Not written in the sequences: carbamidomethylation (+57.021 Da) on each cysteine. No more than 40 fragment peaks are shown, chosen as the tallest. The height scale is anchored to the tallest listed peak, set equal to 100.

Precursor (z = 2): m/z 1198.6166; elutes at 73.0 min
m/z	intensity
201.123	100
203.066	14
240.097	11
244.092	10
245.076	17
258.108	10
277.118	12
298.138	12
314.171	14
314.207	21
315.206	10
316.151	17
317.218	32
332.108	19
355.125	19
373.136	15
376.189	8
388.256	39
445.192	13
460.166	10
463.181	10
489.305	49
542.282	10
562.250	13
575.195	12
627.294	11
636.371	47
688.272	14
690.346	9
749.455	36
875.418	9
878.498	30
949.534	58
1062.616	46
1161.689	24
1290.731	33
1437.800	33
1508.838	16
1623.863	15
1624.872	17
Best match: TVLSDEQDAFEVIAELFTAGLK
Confidence in the match: 99%
Chemical formula: C108H170N24O37; Precursor mass error: +1.2 ppm; Explained intensity: 91%; Bond coverage: 15 of 21; Neutral mass: 2395.219 Da; Stretches of unproven order: T1-V2, S4-Q7, G20-K22
Ion assignments: b2 = 201.123, internal SD = 203.066, internal EQ-H2O = 240.097, internal QD = 244.092, internal DE = 245.076, internal EQ = 258.108, internal FE = 277.118, internal LSD-H2O = 298.138, internal IAE = 314.171, b3 = 314.207, internal LSD = 316.151, y3 = 317.218, internal SDE = 332.108, internal DEQ-H2O = 355.125, internal DEQ = 373.136, internal FEV = 376.189, y4 = 388.256, internal LSDE = 445.192, internal SDEQ = 460.166, internal DAFE = 463.181, y5 = 489.305, b6-H2O = 627.294, y6 = 636.371, y7 = 749.455, y8 = 878.498, y9 = 949.534, y10 = 1062.616, y11 = 1161.689, y12 = 1290.731, y13 = 1437.800, y14 = 1508.838, y15 = 1623.863, y15+i = 1624.872

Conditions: The biological source of the sample is Leishmania mexicana MHOM/GT/2001/U1103. The sample: strain: MHOM/GT/2001/U1103 Cas9 T7; material: flagellar skeletons (axonemes) of promastigotes; genotype: parental (Cas9 T7); extract: detergent- and salt-insoluble flagellar skeleton fraction. Proteins were cut into peptides with trypsin. Fragmentation was carried out by HCD, with Q Exactive as the instrument.